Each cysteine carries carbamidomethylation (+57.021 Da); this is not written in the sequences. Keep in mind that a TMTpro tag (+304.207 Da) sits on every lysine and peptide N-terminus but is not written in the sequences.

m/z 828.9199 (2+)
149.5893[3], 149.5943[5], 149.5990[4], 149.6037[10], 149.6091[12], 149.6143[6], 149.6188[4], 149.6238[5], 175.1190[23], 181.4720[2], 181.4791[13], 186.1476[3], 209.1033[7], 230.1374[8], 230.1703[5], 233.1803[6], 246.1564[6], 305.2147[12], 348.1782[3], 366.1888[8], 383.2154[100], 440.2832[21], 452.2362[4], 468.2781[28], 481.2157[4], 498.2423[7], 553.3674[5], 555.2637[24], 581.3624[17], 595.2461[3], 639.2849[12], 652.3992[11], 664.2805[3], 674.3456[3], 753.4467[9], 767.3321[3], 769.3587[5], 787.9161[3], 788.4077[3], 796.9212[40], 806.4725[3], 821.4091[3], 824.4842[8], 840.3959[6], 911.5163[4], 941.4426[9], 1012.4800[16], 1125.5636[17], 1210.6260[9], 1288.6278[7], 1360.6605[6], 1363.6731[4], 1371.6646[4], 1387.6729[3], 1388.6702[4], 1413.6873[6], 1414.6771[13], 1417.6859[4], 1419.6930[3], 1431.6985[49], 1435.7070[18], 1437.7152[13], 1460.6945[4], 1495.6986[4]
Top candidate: YLATASTM[+15.9949]DHAR
ID confidence: firm
Mods: oxidation on M8
Elemental formula: C64[13C]7H114N18[15N]2O23S
Precursor error: -0.6 ppm
Intensity explained: 56%
Backbone bonds with an ion: 10 of 11
Stretches of unproven order: T7-M8
Fragment ions: y1+ at 175.12, y2+ at 246.16, y3+ at 383.22, y4+ at 498.24, b1+ at 468.28, b2+ at 581.36, b3+ at 652.40, b4+ at 753.45, b5+ at 824.48, b6+ at 911.52, y3-NH3+ at 366.19, y4-NH3+ at 481.22, y7-CH4SO+ at 769.36, y8-CH4SO+ at 840.40, y9-CH4SO+ at 941.44, y10-CH4SO+ at 1012.48, y11-CH4SO+ at 1125.56, b5-H2O+ at 806.47, b9-CH4SO+ at 1210.63, a1+ at 440.28, a2+ at 553.37, prec-CH4SO++ at 796.92, tag ion at 305.21

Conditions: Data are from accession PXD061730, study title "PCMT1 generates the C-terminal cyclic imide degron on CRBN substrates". Species listed for the study: Homo sapiens and Mus musculus. Recorded for this sample: run type: fraction series; material: hippocampus; tmt channels: wild type and Crbn knockout mice (4 each); fraction: 14. The enzyme used for digestion was trypsin. Setup: Orbitrap Eclipse, HCD.